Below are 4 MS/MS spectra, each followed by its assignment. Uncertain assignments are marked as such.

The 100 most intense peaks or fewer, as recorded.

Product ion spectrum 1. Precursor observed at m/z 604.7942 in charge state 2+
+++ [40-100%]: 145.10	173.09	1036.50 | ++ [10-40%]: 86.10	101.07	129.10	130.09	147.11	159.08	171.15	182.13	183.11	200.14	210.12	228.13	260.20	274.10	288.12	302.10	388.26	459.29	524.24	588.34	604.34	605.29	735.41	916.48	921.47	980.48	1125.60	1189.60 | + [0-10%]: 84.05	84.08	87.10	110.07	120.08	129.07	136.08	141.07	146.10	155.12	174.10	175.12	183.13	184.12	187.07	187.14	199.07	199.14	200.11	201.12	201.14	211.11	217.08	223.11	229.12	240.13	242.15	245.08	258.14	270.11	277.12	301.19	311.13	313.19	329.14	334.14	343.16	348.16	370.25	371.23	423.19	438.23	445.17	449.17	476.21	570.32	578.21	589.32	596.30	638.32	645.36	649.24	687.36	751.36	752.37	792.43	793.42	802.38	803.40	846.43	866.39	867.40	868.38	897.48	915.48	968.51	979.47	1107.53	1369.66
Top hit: TADE(+57.02)FEAQLK
Estimated probability: 0.65
Competing matches: TADEFE(+57.02)AQLK - 0.05; none of these - 0.30
Fragment matches (top candidate):
- 145.10: a2
- 173.09: b2
- 1036.50: y8
- 86.10: imm L/I
- 735.41: y6
- 459.29: y4
- 147.11: y1
- 159.08: internal AD-CO
- 288.12: b3
- 129.10: y1-H2O
- 921.47: y7
- 260.20: y2
- 101.07: imm Q
- 302.10: internal DE(+57.02)
- 274.10: internal DE(+57.02)-CO
- 130.09: y1-NH3
- 588.34: y5
- 388.26: y3
- 242.15: internal QL
- 84.05: imm E-H2O
- 120.08: imm F
- 84.08: imm K-NH3
- 371.23: y3-NH3
- 270.11: b3-H2O
- 570.32: y5-H2O
- 370.25: y3-H2O
- 187.07: internal AD
- 313.19: internal AQL
- 277.12: internal FE
- 146.10: a2 13C
- 578.21: internal DE(+57.02)FE
- 1107.53: y9
- 334.14: internal E(+57.02)F
- 476.21: internal FEAQ
- 174.10: b2 13C
- 348.16: internal FEA
- 87.10: imm L/I 13C
- 449.17: internal DE(+57.02)F

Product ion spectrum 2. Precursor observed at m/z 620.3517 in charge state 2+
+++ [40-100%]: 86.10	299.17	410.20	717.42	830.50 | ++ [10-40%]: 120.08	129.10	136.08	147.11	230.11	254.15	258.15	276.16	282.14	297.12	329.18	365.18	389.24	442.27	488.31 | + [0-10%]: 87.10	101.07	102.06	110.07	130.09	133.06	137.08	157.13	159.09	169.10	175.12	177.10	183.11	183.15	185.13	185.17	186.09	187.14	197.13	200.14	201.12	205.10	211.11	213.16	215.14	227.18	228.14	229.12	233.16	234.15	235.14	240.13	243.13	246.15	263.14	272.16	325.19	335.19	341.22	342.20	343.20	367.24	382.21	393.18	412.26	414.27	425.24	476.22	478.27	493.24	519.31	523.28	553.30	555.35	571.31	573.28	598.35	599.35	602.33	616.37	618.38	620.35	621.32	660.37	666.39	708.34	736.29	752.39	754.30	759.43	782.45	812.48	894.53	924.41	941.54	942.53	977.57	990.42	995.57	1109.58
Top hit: LD(-18.01)AQLTQVLEK
Estimated probability: 0.75
Competing matches: none of these - 0.25
Fragment matches:
- 86.10: imm L/I
- 830.50: y7
- 717.42: y6
- 410.20: b4
- 254.15: a3
- 389.24: y3
- 147.11: y1
- 329.18: internal TQV
- 488.31: y4
- 282.14: b3
- 276.16: y2
- 297.12: internal D(-18.01)AQ
- 442.27: internal LTQV
- 258.15: y2-H2O
- 129.10: y1-H2O
- 230.11: internal TQ
- 616.37: y5
- 1109.58: y10-NH3
- 812.48: y7-H2O
- 130.09: y1-NH3
- 382.21: a4
- 343.20: internal QLT
- 325.19: internal QLT-H2O
- 393.18: b4-NH3
- 215.14: internal LT
- 101.07: imm Q
- 228.14: internal QV
- 599.35: y5-NH3
- 243.13: internal LE
- 523.28: b5
- 941.54: y8-NH3
- 185.17: internal VL-CO
- 197.13: internal LT-H2O
- 183.11: a2
- 213.16: internal VL
- 211.11: b2
- 752.39: b7
- 87.10: imm L/I 13C
- 187.14: internal LT-CO
- 200.14: internal QV-CO
- 102.06: imm E
- 342.20: internal VLE
- 598.35: y5-H2O
- 341.22: internal QVL

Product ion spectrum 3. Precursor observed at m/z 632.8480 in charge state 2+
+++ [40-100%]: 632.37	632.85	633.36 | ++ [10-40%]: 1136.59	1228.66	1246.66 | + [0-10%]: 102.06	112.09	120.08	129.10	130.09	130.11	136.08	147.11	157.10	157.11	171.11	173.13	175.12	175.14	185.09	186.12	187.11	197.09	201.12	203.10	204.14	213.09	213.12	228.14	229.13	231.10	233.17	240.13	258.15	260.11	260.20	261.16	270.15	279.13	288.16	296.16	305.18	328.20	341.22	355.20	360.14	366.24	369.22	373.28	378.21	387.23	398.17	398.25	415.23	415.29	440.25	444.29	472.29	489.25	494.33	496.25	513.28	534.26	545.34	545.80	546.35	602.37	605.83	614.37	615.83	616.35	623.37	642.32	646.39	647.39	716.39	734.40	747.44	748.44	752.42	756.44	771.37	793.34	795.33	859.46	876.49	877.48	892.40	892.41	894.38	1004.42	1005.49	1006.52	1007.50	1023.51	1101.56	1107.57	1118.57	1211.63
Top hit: RLQDEEVILK with a sodium ion in place of a proton (+21.982 Da) (unlocalised)
Estimated probability: 0.90
Fragment matches:
- 632.85: parent^2+
- 513.28: b4
- 1118.57: b9
- 129.10: y1-H2O
- 752.42: y6
- 793.34: b6
- 1005.49: b8
- 147.11: y1
- 892.41: b7
- 260.20: y2
- 734.40: y6-H2O
- 130.09: y1-NH3
- 642.32: b5
- 623.37: y5
- 496.25: b4-NH3
- 545.80: y9-H2O^2+
- 112.09: imm R-NH3
- 373.28: y3
- 398.25: b3
- 1101.56: b9-NH3
- 489.25: y8-H2O^2+
- 102.06: imm E
- 130.11: y1-H2O 13C

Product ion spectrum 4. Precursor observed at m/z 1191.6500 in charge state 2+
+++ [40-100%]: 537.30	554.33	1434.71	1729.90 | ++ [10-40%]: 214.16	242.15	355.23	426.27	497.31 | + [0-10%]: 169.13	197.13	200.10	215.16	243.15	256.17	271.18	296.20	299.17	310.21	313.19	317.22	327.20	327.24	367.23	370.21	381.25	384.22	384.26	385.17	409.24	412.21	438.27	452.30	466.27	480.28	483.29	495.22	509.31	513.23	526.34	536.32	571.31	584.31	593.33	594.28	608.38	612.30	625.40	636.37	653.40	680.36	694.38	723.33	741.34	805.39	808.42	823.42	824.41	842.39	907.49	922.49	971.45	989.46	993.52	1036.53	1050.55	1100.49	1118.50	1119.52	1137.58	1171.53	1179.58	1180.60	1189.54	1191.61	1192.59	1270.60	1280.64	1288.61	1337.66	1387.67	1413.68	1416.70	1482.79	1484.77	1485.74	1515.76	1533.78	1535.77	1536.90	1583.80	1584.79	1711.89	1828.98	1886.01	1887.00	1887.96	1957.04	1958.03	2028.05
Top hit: (+57.02)-LAIAAGVPVVPGTEGAVETFEAVK
Estimated probability: 0.75
Competing matches: none of these - 0.25
Fragment matches:
- 1729.90: y17
- 1434.71: y14
- 554.33: b6
- 242.15: b2
- 355.23: b3
- 426.27: b4
- 497.31: b5
- 214.16: a2
- 1533.78: y15
- 653.40: b7
- 625.40: a7
- 1050.55: y10
- 1711.89: y17-H2O
- 1416.70: y14-H2O
- 694.38: y6
- 197.13: internal VP
- 299.17: internal AAGV
- 313.19: internal IAAG
- 823.42: y7
- 243.15: b2 13C
- 922.49: y8
- 296.20: internal VPV
- 1887.00: y19 13C
- 1886.01: y19
- 1828.98: y18
- 1337.66: y13
- 513.23: internal PGTEGA
- 808.42: y16-NH3^2+
- 536.32: b6-H2O
- 526.34: a6
- 385.17: internal PGTE
- 169.13: internal VP-CO
- 1179.58: y11
- 2028.05: y21
- 256.17: internal AIA
- 1280.64: y12
- 593.33: y5
- 993.52: y9
- 327.20: internal AIAA
- 327.24: a3
- 1957.04: y20
- 215.16: a2 13C
- 1515.76: y15-H2O
- 317.22: y3
- 200.10: internal AAG

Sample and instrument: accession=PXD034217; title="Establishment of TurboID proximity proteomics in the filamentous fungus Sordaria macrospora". The sample under study is from Sordaria macrospora. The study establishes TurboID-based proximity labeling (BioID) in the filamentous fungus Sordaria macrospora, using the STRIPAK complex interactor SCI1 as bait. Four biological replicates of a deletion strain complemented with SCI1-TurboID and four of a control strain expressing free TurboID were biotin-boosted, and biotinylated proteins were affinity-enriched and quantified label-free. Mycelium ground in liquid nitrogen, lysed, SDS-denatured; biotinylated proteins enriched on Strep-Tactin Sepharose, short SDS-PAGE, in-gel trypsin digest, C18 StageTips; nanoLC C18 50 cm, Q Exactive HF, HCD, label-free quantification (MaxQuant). The proteins were cleaved with trypsin. For these measurements the instrument was Q Exactive HF. Charge deconvolution was applied to those fragments whose charge was readable.